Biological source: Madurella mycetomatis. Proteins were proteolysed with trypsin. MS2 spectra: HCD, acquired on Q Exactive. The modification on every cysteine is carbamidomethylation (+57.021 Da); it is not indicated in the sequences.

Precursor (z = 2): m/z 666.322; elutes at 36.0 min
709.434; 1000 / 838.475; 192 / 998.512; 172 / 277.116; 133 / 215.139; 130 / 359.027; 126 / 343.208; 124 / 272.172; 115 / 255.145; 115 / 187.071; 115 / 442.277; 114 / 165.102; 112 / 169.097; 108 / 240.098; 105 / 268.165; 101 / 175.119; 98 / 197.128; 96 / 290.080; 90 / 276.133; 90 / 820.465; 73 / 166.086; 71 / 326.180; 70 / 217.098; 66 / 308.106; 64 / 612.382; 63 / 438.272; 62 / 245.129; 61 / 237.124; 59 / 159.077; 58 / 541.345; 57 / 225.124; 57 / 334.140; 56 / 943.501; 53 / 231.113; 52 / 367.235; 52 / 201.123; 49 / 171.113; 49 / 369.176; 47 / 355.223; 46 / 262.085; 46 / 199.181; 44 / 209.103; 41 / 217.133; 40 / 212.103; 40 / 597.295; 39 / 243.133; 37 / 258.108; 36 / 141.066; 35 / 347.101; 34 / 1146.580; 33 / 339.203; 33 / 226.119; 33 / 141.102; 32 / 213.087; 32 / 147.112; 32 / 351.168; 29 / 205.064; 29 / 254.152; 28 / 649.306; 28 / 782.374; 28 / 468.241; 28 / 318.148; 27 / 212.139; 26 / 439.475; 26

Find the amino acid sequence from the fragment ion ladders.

From precursor m/z 666.322 and charge 2+, the neutral mass comes to 1330.629 Da.

y series, read from the C-terminus, starting from water plus a proton (19.018):
y1 175.119: +156.101 = R
y2 272.172: +97.053 = P
y3 343.208: +71.036 = A
y4 442.277: +99.069 = V
y5 541.345: +99.068 = V
y6 612.382: +71.037 = A
y7 709.434: +97.052 = P
y8 838.475: +129.041 = E
y9 998.512: +160.037 = C(+57.02)
From the last y ion up to MH+: 333.12 = a gap that fits M(+15.99) + W (order open)

b series, N-terminal end first, starting from the mass of a proton (1.007):
b ion 187.071: +186.064 = a gap that fits W, or A + D, or E + G (order open)
b ion 334.140: +147.069 = F

From these steps alone: (186.064 Da)FCEPAVVAPR.

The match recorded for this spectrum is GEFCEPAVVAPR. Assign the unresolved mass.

186.064 Da is GE, whose residues add up to 186.064.
The peptide's calculated mass is 1330.634 Da.

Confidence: almost certain, 99%
Marked peaks:
141.102,int. PA-28
159.077,a2
169.097,int. PA
171.113,int. AV
175.119,y1
187.071,b2
255.145,y2-17
262.085,int. CE-28
268.165,int. PAV
272.172,y2
277.116,int. EF
290.080,int. CE
308.106,int. FC
326.180,y3-17
334.140,b3
343.208,y3
355.223,y7(2+)
367.235,int. PAVV
438.272,int. PAVVA
442.277,y4
541.345,y5
612.382,y6
709.434,y7
820.465,y8-18
838.475,y8
998.512,y9